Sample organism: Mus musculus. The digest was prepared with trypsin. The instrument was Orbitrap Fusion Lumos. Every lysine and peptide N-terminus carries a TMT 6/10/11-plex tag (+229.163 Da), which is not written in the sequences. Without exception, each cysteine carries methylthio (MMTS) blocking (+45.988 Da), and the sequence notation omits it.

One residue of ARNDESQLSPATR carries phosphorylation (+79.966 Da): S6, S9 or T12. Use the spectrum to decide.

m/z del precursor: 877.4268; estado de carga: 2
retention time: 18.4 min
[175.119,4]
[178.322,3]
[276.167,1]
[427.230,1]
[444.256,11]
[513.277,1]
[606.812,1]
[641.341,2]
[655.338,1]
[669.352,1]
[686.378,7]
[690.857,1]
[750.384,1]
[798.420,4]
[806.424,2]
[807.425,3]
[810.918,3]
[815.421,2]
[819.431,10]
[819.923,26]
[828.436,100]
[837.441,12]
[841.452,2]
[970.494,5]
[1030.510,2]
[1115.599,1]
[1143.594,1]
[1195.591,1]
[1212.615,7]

The fragment evidence, b7 at 1030.510 and b8 at 1143.594, agrees with S9 but not with S6. Localization to S9 is in line with y2 at 276.167 and y4 at 444.256; localization to T12 is not. Site = S9; peptide = ARNDESQLS(ph)PATR.

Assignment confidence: 99%
What each peak is:
175.119 → y1
276.167 → y2
427.230 → y4-NH3
444.256 → y4
513.277 → y5-H3PO4
606.812 → b9-H3PO4²⁺
655.338 → b10-H3PO4²⁺
669.352 → b4-NH3
686.378 → b4
690.857 → b11-H3PO4²⁺
815.421 → b5
828.436 → prec-H3PO4²⁺
841.452 → y8-H3PO4
970.494 → y9-H3PO4
1030.510 → b7
1115.599 → a8
1143.594 → b8
1212.615 → b9-H3PO4